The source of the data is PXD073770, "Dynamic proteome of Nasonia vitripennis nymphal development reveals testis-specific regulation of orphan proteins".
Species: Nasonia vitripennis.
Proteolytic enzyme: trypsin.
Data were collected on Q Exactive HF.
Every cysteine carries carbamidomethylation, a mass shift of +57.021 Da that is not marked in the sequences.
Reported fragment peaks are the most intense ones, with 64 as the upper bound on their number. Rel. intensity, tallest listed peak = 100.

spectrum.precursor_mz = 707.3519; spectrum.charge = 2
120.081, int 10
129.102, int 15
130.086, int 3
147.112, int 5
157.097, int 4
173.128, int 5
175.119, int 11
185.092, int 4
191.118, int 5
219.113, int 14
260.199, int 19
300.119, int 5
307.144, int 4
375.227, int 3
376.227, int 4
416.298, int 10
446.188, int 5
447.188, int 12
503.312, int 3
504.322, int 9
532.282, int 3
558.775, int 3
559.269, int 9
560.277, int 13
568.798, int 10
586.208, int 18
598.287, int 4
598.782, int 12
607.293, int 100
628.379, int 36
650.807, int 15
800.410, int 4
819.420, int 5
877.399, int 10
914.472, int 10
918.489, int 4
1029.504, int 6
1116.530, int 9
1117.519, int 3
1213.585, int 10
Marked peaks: 175.119 (y1) | 416.298 (y3) | 628.379 (y5) | 914.472 (y8) | 1029.504 (y9) | 1116.530 (y10) | 558.775 (y10^2+) | 1213.585 (y11) | 607.293 (y11^2+) | 650.807 (y12^2+) | 598.287 (y11-H2O^2+) | 598.782 (y11-NH3^2+) | 173.128 (a2) | 157.097 (int. SP-CO) | 185.092 (int. SP) | 300.119 (int. PSD) | 586.208 (int. PSDNGD)
Plausible peptides:
- LSPSDNGDPDKIR (99%)
Chemical formula: C58H96N18O23 | Cleavages seen: 8 of 12 | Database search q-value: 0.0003 | Precursor neutral mass: 1412.689 Da | Residues the ladder does not order: N6-D8, P9-D10, K11-I12